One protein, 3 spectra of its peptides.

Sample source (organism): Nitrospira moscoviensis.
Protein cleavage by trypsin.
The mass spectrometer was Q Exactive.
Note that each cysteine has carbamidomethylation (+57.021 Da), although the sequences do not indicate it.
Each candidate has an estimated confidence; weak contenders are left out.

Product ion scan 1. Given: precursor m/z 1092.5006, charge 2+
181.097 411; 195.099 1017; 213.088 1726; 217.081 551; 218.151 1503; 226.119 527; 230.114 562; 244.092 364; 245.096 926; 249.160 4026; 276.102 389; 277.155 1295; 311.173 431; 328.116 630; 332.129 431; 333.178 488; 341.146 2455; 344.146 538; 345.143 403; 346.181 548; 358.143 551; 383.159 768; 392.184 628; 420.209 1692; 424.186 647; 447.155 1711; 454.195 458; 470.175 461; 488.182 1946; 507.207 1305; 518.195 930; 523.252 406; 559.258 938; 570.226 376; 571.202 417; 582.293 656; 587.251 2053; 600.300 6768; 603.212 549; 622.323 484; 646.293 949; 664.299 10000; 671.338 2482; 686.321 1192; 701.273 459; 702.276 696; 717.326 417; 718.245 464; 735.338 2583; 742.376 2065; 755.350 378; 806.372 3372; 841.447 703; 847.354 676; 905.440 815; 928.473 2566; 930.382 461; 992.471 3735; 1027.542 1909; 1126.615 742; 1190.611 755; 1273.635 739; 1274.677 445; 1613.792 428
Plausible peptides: {"YLDDPDQM[Oxidation]VVSVAAPM[Oxidation]SDAK": "secure"}
Peak identities: 218.151 is y_2, 333.178 is y_3, 420.209 is y_4, 664.299 is y_6, 735.338 is y_7, 806.372 is y_8, 905.440 is y_9, 992.471 is y_10, 1190.611 is y_12, 277.155 is b_2, 392.184 is b_3, 507.207 is b_4, 847.354 is b_7, 600.300 is y_6-CH4SO, 646.293 is y_6-H2O, 671.338 is y_7-CH4SO, 717.326 is y_7-H2O, 742.376 is y_8-CH4SO, 841.447 is y_9-CH4SO, 928.473 is y_10-CH4SO, 1027.542 is y_11-CH4SO, 1126.615 is y_12-CH4SO, 1613.792 is y_16-CH4SO, 701.273 is b_6-H2O, 930.382 is b_8-CH4SO, 249.160 is a_2, 213.088 is internal DP, 244.092 is internal DQ, 245.096 is internal PM[Oxidation], 276.102 is internal QM[Oxidation], 328.116 is internal DDP, 332.129 is internal PM[Oxidation]S, 341.146 is internal PDQ, 344.146 is internal LDD, 346.181 is internal M[Oxidation]VV, 447.155 is internal PM[Oxidation]SD, 488.182 is internal PDQM[Oxidation], 518.195 is internal PM[Oxidation]SDA, 587.251 is internal PDQM[Oxidation]V, 686.321 is internal PDQM[Oxidation]VV

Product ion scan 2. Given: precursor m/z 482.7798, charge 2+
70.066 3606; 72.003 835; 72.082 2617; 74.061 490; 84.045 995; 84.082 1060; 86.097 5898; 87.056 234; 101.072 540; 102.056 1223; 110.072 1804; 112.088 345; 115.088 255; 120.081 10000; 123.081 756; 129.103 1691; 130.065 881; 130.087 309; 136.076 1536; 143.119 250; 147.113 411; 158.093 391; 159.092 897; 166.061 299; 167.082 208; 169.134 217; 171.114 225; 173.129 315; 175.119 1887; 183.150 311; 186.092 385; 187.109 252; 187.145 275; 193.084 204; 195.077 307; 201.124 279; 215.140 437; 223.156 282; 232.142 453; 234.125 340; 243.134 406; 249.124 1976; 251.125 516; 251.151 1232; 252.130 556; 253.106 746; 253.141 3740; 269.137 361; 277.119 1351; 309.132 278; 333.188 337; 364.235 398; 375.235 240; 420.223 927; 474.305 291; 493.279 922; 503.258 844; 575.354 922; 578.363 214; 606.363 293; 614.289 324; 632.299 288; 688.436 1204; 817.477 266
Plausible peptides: {"FELTVTVR": "secure"}
Peak identities: 175.119 is y_1, 375.235 is y_3, 474.305 is y_4, 575.354 is y_5, 688.436 is y_6, 817.477 is y_7, 277.119 is b_2, 158.093 is y_1-NH3, 249.124 is a_2, 173.129 is internal TV-CO, 187.145 is internal LT-CO, 201.124 is internal TV, 215.140 is internal LT, 243.134 is internal EL, 72.082 is imm. V, 74.061 is imm. T, 84.045 is imm. E-H2O, 86.097 is imm. L/I, 102.056 is imm. E, 112.088 is imm. R-NH3, 120.081 is imm. F
Probable second peptide in the scan: LHLELFEM[Oxidation]STGR/3 at m/z 483.58, with 232.142 is y_2, 251.151 is b_2, 333.188 is y_3, 364.235 is b_3, 420.223 is y_4, 493.279 is b_4, 606.363 is b_5

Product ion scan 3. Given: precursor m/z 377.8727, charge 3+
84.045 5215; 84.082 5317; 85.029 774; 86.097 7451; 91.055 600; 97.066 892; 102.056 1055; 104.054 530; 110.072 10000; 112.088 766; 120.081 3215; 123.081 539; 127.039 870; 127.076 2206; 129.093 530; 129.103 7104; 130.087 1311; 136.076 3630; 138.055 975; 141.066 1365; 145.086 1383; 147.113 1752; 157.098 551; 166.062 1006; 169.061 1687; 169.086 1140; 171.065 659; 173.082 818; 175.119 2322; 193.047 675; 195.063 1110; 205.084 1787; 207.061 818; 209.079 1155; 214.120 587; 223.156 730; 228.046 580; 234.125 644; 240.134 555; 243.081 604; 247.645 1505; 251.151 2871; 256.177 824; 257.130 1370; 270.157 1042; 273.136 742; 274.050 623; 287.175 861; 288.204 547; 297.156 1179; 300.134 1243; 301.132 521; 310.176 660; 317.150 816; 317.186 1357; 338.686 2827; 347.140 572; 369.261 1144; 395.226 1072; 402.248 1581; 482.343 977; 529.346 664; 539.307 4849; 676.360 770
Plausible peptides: {"EGGVLHHNLR": "secure"}
Peak identities: 175.119 is y_1, 288.204 is y_2, 402.248 is y_3, 539.307 is y_4, 270.157 is y_4^2, 676.360 is y_5, 338.686 is y_5^2, 395.226 is y_6^2, 297.156 is b_6^2, 169.061 is b_2-H2O, 102.056 is a_1, 214.120 is internal GGV, 84.045 is imm. E-H2O, 86.097 is imm. L/I, 110.072 is imm. H, 112.088 is imm. R-NH3

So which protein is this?
Large ribosomal subunit protein bL25 (rplY, A0A0K2G7Z5).

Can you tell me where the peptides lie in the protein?
FELTVTVR (3-10), EGGVLHHNLR (122-131), YLDDPDQMVVSVAAPMSDAK (172-191).

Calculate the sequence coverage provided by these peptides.
38 of 260 residues covered (15%).